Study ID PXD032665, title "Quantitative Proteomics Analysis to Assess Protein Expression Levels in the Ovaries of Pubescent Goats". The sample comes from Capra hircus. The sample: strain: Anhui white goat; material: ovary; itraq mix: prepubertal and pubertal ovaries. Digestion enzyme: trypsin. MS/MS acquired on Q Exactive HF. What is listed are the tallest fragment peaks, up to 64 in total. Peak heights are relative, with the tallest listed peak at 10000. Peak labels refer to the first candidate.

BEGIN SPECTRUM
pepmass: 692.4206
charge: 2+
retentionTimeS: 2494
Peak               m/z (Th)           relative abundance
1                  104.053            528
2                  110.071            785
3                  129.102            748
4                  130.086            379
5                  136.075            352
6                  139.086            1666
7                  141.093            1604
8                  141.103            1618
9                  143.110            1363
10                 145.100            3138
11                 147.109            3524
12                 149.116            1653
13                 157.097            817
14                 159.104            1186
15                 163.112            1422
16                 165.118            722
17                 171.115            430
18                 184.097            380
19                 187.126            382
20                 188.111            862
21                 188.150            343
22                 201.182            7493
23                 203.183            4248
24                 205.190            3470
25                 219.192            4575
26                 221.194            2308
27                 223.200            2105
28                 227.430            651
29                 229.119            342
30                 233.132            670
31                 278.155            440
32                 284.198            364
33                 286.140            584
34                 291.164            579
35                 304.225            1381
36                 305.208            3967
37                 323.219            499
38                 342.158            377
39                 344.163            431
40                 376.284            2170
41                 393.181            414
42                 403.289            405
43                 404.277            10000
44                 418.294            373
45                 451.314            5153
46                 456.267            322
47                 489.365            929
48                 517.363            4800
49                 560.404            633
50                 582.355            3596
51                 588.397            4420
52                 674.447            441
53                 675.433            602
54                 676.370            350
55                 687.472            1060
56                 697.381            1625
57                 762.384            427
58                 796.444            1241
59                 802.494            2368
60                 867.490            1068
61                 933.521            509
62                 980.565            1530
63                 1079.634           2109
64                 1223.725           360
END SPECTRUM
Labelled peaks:
* 451.31 = y1 +K[iTRAQ8plex]
* 582.36 = y2 +M
* 697.38 = y3 +D
* 796.44 = y4 +V
* 867.49 = y5 +A
* 980.57 = y6 +L
* 404.28 = b1 +[iTRAQ8plex]-V
* 517.36 = b2 +L
* 588.40 = b3 +A
* 687.47 = b4 +V
* 802.49 = b5 +D
* 933.52 = b6 +M
* 376.28 = a1
* 489.37 = a2
* 560.40 = a3
* 286.14 = internal AVD
* 104.05 = imm(M)
* 305.21 = whole tag
Candidates:
#1 [iTRAQ8plex]-VLAVDMK[iTRAQ8plex] [0.90]
Modifications: an iTRAQ 8-plex tag on the N-terminus and an iTRAQ 8-plex tag on K7; Chemical formula: C48[13C]14H110N14[15N]2O16S; Intensity explained: 44%; Bonds covered: 6 of 6; Measured neutral mass: 1382.827 Da